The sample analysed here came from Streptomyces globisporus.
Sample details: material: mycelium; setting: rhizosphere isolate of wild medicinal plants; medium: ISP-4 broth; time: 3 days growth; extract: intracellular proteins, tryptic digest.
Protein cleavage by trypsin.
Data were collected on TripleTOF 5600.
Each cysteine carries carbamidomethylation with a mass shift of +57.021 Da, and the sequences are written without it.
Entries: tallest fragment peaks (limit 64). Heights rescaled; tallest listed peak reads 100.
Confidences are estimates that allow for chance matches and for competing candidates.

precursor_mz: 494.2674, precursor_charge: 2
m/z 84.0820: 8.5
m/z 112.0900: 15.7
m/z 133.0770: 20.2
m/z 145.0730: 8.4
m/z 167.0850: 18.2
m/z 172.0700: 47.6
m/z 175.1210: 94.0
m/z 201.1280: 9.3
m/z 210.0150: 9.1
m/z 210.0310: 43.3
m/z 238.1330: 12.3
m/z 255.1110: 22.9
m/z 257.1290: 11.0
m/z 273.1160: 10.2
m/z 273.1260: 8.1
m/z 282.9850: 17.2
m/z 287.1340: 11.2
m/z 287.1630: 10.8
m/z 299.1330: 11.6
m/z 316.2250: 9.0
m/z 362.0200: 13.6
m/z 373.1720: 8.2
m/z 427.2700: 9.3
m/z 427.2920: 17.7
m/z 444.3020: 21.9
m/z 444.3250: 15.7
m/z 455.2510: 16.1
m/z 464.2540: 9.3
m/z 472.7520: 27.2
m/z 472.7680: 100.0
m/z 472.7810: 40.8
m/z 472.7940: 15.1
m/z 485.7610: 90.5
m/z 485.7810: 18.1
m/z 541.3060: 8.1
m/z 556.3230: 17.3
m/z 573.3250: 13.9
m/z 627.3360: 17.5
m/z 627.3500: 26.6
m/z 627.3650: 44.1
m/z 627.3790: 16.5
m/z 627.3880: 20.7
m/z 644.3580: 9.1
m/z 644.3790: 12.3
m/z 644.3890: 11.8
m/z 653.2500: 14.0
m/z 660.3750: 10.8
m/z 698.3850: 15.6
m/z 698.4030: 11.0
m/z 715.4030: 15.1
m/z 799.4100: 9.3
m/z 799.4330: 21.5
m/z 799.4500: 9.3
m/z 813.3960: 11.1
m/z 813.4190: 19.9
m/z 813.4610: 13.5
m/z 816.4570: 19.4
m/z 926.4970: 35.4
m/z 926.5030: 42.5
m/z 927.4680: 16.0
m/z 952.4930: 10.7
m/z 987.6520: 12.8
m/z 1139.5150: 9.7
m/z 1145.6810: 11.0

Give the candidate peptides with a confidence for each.
[Carbamyl]-QTAAELRR, high, 85%

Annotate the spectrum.
175.1210 [y1], 485.7610 [precursor-17^2], 172.0700 [b1], 627.3500 [y5-17], 255.1110 [b2-18], 444.3020 [y3], 813.4190 [b7], 816.4570 [y7], 556.3230 [y4-17], 715.4030 [y6], 644.3790 [y5], 698.4030 [y6-17], 273.1160 [b2], 799.4500 [y7-17], 427.2700 [y3-17], 373.1720 [internal TAAE]

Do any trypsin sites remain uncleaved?
1 left uncut: after R7.

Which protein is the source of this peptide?
5-methyltetrahydropteroyltriglutamate--homocysteine methyltransferase (metE, A0ABN8VG45), residues 45 to 52.

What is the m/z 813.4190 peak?
m/z 813.4190 is b7: the first 7 residues (QTAAELR), charge 1+.

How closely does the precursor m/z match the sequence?
The calculated value is m/z 494.2701, and the resulting error is -5.6 ppm.